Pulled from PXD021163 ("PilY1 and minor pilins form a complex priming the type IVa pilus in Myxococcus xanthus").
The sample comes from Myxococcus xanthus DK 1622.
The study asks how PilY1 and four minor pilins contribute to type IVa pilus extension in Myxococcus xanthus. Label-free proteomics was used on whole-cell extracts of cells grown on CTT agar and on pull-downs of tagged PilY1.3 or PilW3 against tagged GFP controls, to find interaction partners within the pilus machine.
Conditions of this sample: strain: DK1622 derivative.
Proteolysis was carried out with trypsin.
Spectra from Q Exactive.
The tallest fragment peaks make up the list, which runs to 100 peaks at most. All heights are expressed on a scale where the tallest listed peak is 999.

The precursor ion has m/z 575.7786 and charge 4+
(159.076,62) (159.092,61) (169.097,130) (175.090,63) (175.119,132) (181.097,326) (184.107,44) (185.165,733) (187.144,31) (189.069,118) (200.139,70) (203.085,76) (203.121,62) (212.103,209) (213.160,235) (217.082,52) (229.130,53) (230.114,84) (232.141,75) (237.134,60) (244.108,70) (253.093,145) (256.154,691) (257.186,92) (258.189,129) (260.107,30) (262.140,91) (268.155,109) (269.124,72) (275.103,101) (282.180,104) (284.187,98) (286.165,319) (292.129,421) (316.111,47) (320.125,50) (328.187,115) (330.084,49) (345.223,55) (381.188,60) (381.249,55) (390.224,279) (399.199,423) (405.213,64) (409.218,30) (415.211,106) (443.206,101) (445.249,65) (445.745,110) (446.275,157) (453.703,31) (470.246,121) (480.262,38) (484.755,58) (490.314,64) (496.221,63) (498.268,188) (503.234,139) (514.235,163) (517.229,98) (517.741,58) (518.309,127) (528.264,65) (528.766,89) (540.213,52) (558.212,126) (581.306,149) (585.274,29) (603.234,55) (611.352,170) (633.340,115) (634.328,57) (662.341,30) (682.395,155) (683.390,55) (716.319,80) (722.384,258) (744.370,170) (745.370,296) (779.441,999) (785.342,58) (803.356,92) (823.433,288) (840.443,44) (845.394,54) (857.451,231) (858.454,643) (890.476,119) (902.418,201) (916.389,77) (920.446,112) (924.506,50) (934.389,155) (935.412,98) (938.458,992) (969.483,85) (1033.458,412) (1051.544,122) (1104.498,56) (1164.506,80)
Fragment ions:
y2 +DK	262.140
y3 +H	399.199
y4 +V	498.268
y5 +L	611.352
y6 +A	682.395
y7 +P	779.441
y7++	390.224
y12++	634.328
y20++++	528.766
b2 +MG	189.069
b6	603.234
b7 +I	716.319
b8 +S	803.356
b9 +M	934.389
b10 +V	1033.458
b10++	517.229
b11 +M	1164.506
y3-H2O	381.188
y4-H2O	480.262
y8-NH3	890.476
y8-H2O++	445.249
y8-NH3++	445.745
y16-H2O++	840.443
b8-H2O	785.342
b9-H2O	916.389
int AGT-H2O	212.103
int AGT	230.114
int MAG	260.107
int PAL	282.180
int PALV	381.249
int PALVH	518.309
int PALVHD	633.340
Candidate sequences:
  MGYGGHISMVMAGTQPALVHDK: 99%
PTMs: none
Calculated monoisotopic mass: 2299.0912 Da
Error: -2.5 ppm
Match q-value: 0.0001
Precursor neutral mass: 2299.085 Da
Further peaks fit a co-eluting peptide: YQLYTAFSR, 2+, precursor 574.79. Ions: y1 175.119, b2 292.129, b3 405.213, y3 409.218, y5 581.306, y6 744.370, y7 857.451